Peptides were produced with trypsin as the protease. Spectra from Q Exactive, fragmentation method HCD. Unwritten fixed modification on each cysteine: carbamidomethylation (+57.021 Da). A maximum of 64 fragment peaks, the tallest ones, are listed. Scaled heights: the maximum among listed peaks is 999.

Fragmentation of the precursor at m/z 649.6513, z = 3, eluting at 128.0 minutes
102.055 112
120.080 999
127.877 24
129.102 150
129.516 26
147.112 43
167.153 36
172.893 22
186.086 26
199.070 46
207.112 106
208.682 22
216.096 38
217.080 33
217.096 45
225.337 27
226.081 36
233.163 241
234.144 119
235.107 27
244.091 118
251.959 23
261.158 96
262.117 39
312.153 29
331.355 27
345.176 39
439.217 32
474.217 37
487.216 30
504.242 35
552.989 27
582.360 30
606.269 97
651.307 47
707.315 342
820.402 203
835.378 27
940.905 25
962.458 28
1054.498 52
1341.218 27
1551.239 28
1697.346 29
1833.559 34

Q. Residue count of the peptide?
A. Length: 16 residues.

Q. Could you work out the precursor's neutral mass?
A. 1945.932 Da = 3 × (m/z − 1.00728).

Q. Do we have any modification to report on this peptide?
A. None.

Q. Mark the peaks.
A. {"147.112": "y1 +K", "234.144": "y2 +S", "606.269": "y5 +NEE", "707.315": "y6 +T", "820.402": "y7 +L", "1054.498": "y9 +SF", "261.158": "b2 +LF", "651.307": "b5 +FNE", "129.102": "y1-H2O", "345.176": "y3-H2O", "474.217": "y4-H2O", "835.378": "y14-NH3++", "962.458": "b8-H2O", "233.163": "a2", "199.070": "ES-H2O internal", "207.112": "SF-CO internal", "216.096": "TN internal", "217.080": "ES internal", "217.096": "SF-H2O internal", "226.081": "NE-H2O internal", "235.107": "SF internal", "244.091": "NE internal", "262.117": "FN internal", "504.242": "FNEL internal", "102.055": "imm(E)", "120.080": "imm(F)"}

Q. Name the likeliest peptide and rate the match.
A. LFFNELESFLTNEESK
Certainty: near certain, 99%

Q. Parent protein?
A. Sulfhydryl oxidase (Bm7853, A0A4E9EZ91), residues 281 to 296.